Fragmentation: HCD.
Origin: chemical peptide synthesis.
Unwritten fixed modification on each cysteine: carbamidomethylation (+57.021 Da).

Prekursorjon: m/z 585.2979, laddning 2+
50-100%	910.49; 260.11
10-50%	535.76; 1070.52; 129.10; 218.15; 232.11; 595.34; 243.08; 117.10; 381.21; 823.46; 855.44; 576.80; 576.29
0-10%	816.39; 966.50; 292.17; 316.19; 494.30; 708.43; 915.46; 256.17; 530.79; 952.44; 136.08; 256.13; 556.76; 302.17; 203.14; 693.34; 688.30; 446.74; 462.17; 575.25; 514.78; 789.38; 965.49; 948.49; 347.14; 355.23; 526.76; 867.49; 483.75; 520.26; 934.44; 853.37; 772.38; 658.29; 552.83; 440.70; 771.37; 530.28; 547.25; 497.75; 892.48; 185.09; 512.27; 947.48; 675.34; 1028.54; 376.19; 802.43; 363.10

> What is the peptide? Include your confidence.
{"VCSDITLYKA": "99%"}

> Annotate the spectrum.
y2+ = 218.15; y3+ = 381.21; y4+ = 494.30; y5+ = 595.34; y6+ = 708.43; y7+ = 823.46; y8+ = 910.49; y9+ = 1070.52; y9++ = 535.76; b2+ = 260.11; b3+ = 347.14; b4+ = 462.17; b5+ = 575.25; b7+ = 789.38; b8+ = 952.44; y8-H2O+ = 892.48; y8-H2O++ = 446.74; y9-H2O++ = 526.76; b6-H2O+ = 658.29; b7-H2O+ = 771.37; b8-H2O+ = 934.44; a2+ = 232.11; a5+ = 547.25; precursor-H2O++ = 576.29; YK internal = 292.17; CSD internal = 363.10; imm. Y = 136.08; precursor-H2O++ 13C = 576.80

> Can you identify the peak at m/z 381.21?
mz=381.21; ion=y3+; description=the last 3 residues (YKA), charge 1+